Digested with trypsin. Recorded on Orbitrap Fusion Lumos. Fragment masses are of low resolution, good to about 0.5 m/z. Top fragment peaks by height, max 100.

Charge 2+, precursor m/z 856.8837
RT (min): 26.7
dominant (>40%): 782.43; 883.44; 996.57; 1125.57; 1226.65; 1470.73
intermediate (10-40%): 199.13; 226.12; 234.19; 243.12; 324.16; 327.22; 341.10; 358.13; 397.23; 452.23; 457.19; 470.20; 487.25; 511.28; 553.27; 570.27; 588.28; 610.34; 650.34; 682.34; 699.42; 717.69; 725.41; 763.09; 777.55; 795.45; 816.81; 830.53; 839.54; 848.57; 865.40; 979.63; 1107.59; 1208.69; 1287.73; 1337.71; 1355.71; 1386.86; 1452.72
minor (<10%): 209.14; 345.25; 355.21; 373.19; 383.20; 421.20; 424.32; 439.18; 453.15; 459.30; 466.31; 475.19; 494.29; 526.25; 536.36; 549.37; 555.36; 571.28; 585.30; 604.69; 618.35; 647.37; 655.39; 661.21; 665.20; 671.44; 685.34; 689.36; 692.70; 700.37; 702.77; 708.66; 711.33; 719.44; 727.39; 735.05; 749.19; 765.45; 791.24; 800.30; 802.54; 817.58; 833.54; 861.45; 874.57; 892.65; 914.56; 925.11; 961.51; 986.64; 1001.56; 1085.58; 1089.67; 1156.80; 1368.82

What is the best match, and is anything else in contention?
NQDETELTGDVNYSK (prob. 99%)

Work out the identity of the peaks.
226.12,b2-NH3
234.19,y2
243.12,b2
341.10,b3-NH3
358.13,b3
397.23,y3
459.30,a4
470.20,b4-NH3
487.25,b4
494.29,y4-NH3
511.28,y4
570.27,b5-H2O
588.28,b5
610.34,y5
689.36,a6
699.42,b6-H2O
725.41,y6
765.45,y7-NH3
782.43,y7
830.53,b7
865.40,y8-H2O
883.44,y8
914.56,b8-NH3
996.57,y9
1085.58,b10-H2O
1107.59,y10-H2O
1125.57,y10
1208.69,y11-H2O
1226.65,y11
1337.71,y12-H2O
1355.71,y12
1452.72,y13-H2O
1470.73,y13

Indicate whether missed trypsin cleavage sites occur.
No.